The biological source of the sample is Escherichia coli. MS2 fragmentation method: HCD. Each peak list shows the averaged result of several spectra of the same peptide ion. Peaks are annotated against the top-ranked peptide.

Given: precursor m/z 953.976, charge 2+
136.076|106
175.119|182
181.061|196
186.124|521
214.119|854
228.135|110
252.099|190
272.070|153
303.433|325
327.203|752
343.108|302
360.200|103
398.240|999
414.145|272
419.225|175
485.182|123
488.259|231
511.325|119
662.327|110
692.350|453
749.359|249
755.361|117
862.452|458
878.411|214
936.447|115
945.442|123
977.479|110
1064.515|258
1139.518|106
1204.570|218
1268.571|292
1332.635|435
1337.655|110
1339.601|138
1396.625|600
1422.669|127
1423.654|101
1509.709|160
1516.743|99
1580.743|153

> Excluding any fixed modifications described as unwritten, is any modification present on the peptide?
Yes (oxidation on M9).

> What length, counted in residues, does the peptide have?
It contains 20 residues.

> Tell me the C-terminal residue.
Arginine (R).

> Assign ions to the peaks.
y1 +R: 175.119
y3 +NA: 360.200
y5 +GA: 488.259
y7 +GF: 692.350
y9 +GI: 862.452
y10 +D: 977.479
y11 +S: 1064.515
y13 +GM[+15.9949]: 1268.571
y14 +A: 1339.601
y15 +G: 1396.625
y16 +I: 1509.709
y16++: 755.361
y17 +A: 1580.743
b2 +NV: 214.119
b3 +I: 327.203
b4 +A: 398.240
b5 +I: 511.325
y13-CH4SO: 1204.570
y15-CH4SO: 1332.635
y17-CH4SO: 1516.743
a2: 186.124
GIG internal: 228.135

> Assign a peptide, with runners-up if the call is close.
NVIAIGAGM[+15.9949]SDGIGFGANAR
Confidence: 99%

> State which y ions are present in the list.
y1, y3, y5, y7, y9, y10, y11, y13, y14, y15, y16 and y17.